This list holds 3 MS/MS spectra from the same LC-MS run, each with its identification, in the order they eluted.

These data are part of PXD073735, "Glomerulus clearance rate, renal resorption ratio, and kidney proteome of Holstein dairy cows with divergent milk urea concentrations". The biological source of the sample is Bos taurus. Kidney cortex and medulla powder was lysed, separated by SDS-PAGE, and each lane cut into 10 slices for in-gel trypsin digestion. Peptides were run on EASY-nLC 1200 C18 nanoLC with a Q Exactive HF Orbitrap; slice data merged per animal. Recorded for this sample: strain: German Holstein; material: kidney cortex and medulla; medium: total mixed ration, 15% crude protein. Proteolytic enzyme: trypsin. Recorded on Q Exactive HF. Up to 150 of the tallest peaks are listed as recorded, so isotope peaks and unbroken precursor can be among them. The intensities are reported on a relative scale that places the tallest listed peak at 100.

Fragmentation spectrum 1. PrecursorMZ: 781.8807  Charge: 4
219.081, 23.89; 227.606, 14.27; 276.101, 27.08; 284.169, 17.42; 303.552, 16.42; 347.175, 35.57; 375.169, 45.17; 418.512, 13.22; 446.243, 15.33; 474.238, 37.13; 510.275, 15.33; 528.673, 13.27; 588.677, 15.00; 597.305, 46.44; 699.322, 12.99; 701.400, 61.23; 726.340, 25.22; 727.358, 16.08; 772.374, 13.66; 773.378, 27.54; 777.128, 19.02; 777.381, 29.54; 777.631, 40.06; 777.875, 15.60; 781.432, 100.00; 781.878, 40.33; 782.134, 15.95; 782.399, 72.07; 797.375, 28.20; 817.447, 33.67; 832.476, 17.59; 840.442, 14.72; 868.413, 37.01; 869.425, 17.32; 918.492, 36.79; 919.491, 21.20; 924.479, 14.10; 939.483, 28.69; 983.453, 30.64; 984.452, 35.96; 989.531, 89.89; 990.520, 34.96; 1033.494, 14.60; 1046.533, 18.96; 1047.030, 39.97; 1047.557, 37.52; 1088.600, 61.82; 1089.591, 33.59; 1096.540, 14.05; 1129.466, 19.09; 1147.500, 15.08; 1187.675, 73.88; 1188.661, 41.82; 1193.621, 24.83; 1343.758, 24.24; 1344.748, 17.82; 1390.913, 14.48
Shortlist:
  ESKDEETNVDVAEKPKEVIDAAESPEHK with an M+1 precursor (90%)
Share of listed intensity explained: 27% | Protein match: Monocarboxylate transporter 1 (SLC16A1, Q3MHW6) | Order not fixed by the main ion series: E1-V9, D10-V11, A12-V18, P25-E26, H27-K28
Ion assignments: {"597.31": "y5", "777.63": "prec-NH3^4 M+1", "1047.03": "y19^2 M+1", "868.41": "y8", "984.45": "y9 M+1", "983.45": "y9", "777.38": "prec-NH3^4", "939.48": "y17^2", "797.38": "y7", "726.34": "y6", "1129.47": "b10-H2O", "777.13": "prec-H2O^4", "1046.53": "y19^2", "284.17": "y2", "777.88": "prec-NH3^4 M+2", "510.28": "y4", "1096.54": "y10"}

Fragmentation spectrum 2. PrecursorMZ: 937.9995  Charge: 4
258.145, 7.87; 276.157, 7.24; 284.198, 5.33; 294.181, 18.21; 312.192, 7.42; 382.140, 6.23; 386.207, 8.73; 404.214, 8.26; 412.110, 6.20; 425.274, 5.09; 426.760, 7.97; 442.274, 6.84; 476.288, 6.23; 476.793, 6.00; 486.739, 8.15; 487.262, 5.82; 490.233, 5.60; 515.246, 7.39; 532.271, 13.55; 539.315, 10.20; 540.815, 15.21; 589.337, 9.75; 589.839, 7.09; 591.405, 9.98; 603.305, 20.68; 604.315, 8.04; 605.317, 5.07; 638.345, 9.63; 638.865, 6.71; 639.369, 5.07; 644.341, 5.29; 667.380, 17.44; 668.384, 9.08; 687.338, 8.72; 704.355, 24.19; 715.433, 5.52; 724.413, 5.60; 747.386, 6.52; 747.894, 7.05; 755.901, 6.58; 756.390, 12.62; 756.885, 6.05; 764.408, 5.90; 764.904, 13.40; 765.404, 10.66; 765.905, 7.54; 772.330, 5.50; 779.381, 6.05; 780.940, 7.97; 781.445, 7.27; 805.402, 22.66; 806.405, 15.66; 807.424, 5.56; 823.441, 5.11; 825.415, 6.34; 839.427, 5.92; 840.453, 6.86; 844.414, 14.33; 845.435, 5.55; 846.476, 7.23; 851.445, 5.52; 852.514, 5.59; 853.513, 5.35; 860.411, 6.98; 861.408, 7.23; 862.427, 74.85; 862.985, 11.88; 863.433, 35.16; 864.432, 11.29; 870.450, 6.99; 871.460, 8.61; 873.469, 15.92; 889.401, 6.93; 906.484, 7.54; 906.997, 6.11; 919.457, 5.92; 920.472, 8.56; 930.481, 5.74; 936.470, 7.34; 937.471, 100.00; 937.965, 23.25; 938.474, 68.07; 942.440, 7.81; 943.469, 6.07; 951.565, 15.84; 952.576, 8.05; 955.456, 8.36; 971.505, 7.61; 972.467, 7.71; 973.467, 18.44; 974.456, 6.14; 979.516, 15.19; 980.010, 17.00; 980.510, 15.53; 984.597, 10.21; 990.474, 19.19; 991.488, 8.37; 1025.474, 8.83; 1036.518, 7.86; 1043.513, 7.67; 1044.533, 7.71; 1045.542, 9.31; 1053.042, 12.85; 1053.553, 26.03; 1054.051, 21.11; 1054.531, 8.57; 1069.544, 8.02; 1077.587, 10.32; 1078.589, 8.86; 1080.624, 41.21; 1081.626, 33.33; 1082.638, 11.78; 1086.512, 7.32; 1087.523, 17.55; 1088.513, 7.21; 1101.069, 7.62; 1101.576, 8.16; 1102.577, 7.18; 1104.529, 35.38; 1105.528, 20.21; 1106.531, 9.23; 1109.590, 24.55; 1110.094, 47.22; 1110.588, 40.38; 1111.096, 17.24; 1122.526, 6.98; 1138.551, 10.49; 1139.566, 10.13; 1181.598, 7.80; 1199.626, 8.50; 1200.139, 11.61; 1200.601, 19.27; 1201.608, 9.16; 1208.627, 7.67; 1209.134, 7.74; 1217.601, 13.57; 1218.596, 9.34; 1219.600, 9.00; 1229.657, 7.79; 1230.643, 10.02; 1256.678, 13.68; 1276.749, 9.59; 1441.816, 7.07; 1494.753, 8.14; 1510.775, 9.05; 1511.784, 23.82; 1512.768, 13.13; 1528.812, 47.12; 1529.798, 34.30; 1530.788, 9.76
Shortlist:
  KLHLVNFVEPVGLNYSM(+15.99)FIPTLLNQGTTAQQEK with an M+3 precursor (99%)
Share of listed intensity explained: 60% | Protein match: Peroxisomal acyl-coenzyme A oxidase 1 (ACOX1, Q3SZP5) | Order not fixed by the main ion series: K1-V5, N6-F7, L13-N14, Y15-M17, P20-T21
Ion assignments: {"862.43": "y8", "1110.09": "b19^2 M+1", "1528.81": "y14", "1080.62": "b9", "1110.59": "b19^2 M+2", "1104.53": "y10", "863.43": "y8 M+1", "1081.63": "b9 M+1", "1109.59": "b19^2", "704.36": "y6", "1511.78": "y14-NH3", "805.40": "y7", "603.31": "y5", "1105.53": "y10 M+1", "1200.60": "b32^3", "990.47": "y9", "973.47": "y9-NH3", "294.18": "int IPT-H2O", "1087.52": "y10-H2O M+1", "667.38": "b12^2", "1111.10": "b19^2 M+3", "980.01": "b17^2 M+1", "951.57": "b8", "806.41": "y7 M+1", "980.51": "b17^2 M+2", "540.82": "b9^2", "979.52": "b17^2", "844.41": "y8-H2O", "1256.68": "b22-NH3^2", "1217.60": "y11", "532.27": "y4", "764.90": "y14^2", "1512.77": "y27-NH3^2", "1053.04": "b18^2", "756.39": "y14-NH3^2", "1082.64": "b9 M+2", "864.43": "y8 M+2", "765.40": "y14^2 M+1", "539.32": "int PTLLN", "591.41": "b5", "589.34": "b10^2", "1276.75": "b11", "1218.60": "y11 M+1", "1106.53": "y10 M+2", "1510.78": "y14-H2O", "1219.60": "y11 M+2", "386.21": "y3-H2O", "687.34": "y6-NH3", "1199.63": "b21-H2O^2", "404.21": "y3", "1101.58": "b19-NH3^2 M+1", "486.74": "y9-H2O^2", "952.58": "b8 M+1", "426.76": "b7^2", "780.94": "b14^2", "258.15": "y2-H2O", "1209.13": "b21^2 M+1", "972.47": "y9-H2O", "1044.53": "b18-NH3^2", "1208.63": "b21^2", "1101.07": "b19-NH3^2", "765.91": "y14^2 M+2", "312.19": "int IPT", "515.25": "y4-NH3", "1086.51": "y10-H2O", "781.45": "b14^2 M+1", "276.16": "y2", "589.84": "b10^2 M+1", "638.87": "b11^2", "755.90": "y14-H2O^2", "476.29": "b8^2", "382.14": "int SM(+15.99)F", "756.89": "y14-NH3^2 M+1", "476.79": "b8^2 M+1", "852.51": "b7", "853.51": "b7 M+1", "644.34": "int PVGLNY", "425.27": "int IPTL", "639.37": "b11^2 M+1"}

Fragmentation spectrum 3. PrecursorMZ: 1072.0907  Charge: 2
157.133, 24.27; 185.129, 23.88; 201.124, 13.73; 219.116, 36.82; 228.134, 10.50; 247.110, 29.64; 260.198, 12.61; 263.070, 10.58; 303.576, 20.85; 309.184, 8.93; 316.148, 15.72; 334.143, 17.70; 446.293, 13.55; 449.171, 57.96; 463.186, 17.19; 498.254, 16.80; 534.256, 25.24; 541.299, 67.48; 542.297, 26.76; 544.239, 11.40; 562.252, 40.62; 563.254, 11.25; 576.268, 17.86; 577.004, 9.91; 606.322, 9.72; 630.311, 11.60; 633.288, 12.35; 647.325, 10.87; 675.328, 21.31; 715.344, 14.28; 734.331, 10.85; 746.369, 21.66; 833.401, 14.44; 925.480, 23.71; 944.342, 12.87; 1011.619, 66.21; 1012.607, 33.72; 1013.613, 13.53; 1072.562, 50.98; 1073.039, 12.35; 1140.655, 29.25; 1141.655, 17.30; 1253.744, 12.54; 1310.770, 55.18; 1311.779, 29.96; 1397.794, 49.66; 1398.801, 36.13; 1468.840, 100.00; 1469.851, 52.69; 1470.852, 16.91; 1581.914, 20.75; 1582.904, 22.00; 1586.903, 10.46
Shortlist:
  M(+15.99)VSDLIASGIQ(+0.98)PLQNLSVLK (90%)
  M(+15.99)VSDLIASGIQPLQN(+0.98)LSVLK (5%)
Share of listed intensity explained: 70% | Protein match: Maleylacetoacetate isomerase (GSTZ1, A0AAA9TXU3) | Order not fixed by the main ion series: M1-V2, P12-L16, S17-V18, L19-K20
Ion assignments for the leading candidate: {"1468.84": "y14", "1011.62": "y9", "449.17": "b4", "1310.77": "y12", "1469.85": "y14 M+1", "1397.79": "y13", "562.25": "b5", "219.12": "a2", "1398.80": "y13 M+1", "1311.78": "y12 M+1", "247.11": "b2", "1140.66": "y10", "534.26": "a5", "157.13": "int IA-CO", "185.13": "int IA", "1582.90": "y15 M+1", "746.37": "b7", "675.33": "b6", "1581.91": "y15", "334.14": "b3", "1141.66": "y10 M+1", "1470.85": "y14 M+2", "498.25": "b5-CH4SO", "316.15": "int SDL", "833.40": "b8", "201.12": "int LS", "446.29": "y4", "260.20": "y2", "1253.74": "y11", "544.24": "b5-H2O", "563.25": "b5 M+1", "228.13": "int NL"}